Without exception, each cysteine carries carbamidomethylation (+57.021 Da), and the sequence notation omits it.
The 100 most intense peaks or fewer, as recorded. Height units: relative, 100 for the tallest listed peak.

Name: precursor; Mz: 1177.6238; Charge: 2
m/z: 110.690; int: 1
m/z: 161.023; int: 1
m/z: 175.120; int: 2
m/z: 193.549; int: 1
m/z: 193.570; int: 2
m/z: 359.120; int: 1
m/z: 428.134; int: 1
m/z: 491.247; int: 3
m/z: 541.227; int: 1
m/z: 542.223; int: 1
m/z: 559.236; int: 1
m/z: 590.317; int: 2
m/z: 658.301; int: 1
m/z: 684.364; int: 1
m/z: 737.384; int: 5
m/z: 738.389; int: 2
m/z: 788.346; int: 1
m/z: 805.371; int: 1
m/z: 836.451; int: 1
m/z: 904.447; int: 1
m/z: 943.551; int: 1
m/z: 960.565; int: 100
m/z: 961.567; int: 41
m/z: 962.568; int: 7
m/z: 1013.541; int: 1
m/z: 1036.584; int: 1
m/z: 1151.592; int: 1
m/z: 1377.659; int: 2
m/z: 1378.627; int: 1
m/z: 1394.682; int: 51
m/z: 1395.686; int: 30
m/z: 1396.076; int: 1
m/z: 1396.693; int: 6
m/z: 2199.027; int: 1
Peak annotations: 960.565 b8, 1394.682 y12, 961.567 b8 isotope, 1395.686 y12 isotope, 962.568 b8 2nd isotope, 1396.693 y12 2nd isotope, 737.384 y6, 491.247 y4, 590.317 y5, 1377.659 y12-NH3, 738.389 y6 isotope, 1151.592 y10, 836.451 y7, 359.120 int(NED)
Proposed sequence: KRTTVM(ox)VKNEDSLVFVQTDK, probability 0.60
Precursor neutral mass: 2353.233 Da

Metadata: Sample: Homo sapiens. Sample details: material: serum. The digest was prepared with trypsin. MS/MS fragmentation: HCD.